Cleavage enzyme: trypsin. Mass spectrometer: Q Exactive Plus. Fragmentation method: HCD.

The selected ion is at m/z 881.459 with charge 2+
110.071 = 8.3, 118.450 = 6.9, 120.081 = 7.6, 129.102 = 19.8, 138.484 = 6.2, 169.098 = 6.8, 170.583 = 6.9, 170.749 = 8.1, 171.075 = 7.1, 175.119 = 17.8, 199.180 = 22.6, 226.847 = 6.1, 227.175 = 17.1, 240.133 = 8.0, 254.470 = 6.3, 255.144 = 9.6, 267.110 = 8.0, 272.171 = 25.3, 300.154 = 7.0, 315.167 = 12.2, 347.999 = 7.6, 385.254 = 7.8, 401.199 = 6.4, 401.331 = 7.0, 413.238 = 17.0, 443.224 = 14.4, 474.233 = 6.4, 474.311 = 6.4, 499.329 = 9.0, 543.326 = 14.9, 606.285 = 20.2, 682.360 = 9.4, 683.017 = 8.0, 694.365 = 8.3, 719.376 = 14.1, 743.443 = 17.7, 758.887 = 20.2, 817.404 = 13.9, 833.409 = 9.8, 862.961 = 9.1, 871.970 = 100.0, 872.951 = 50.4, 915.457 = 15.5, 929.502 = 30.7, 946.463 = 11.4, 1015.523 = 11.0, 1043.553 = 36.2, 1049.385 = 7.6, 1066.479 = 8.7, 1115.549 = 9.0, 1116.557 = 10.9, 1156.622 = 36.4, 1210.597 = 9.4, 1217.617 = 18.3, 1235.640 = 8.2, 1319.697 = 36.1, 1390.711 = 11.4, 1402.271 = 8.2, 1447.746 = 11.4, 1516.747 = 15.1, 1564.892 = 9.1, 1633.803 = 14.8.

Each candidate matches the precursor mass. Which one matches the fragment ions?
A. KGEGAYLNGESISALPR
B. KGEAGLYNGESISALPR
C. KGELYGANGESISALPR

A, sequence KGEGAYLNGESISALPR.

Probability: 99%
Assigned peaks: 169.098: b2-NH3, 175.119: y1, 255.144: y2-NH3, 272.171: y2, 315.167: b3, 385.254: y3, 443.224: b5, 543.326: y5, 606.285: b6, 719.376: b7, 743.443: y7, 817.404: y16^2, 833.409: b8, 872.951: precursor-NH3^2, 929.502: y9, 1043.553: y10, 1156.622: y11, 1319.697: y12, 1390.711: y13, 1447.746: y14, 1633.803: y16